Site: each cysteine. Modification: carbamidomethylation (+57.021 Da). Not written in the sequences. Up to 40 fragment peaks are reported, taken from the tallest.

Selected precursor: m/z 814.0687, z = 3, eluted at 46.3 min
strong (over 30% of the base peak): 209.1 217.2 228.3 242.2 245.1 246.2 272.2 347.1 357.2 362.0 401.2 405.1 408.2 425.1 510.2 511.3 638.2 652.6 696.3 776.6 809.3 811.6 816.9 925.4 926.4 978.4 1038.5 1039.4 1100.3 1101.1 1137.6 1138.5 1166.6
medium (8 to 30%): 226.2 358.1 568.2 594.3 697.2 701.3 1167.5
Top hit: LKDEYCPFIHVLNDADYTVK, 99%
PTMs: only the fixed ones | Elemental formula: C111H166N26O34S | Theoretical neutral mass: 2439.1780 Da | Intensity explained: 52% | Cleavages seen: 13 of 19 | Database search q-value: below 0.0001 | Neutral mass: 2439.184 Da
Fragment matches:
b2 242.2
y2 246.2
y3 347.1
b3 357.2
b6++ 405.1
y4 510.2
y11++ 638.2
b10++ or y16+++ 652.6
y6 696.3
y19+++ 776.6
b6 809.3
y8 925.4
y8 M+1 926.4
y16++ 978.4
y9 1038.5
y18++ 1100.3
y10 1137.6
b9 1166.6
b9 M+1 1167.5

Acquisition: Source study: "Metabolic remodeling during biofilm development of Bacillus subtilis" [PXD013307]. Species of origin: Bacillus subtilis subsp. subtilis NCIB 3610 = ATCC 6051 = DSM 10. Experimental condition: strain: NCIB 3610; material: pellicle biofilm cells; time: 32 h. Protein digestion was performed with trypsin. Ions fragmented via HCD. Fragment m/z values are accurate only to about 0.5.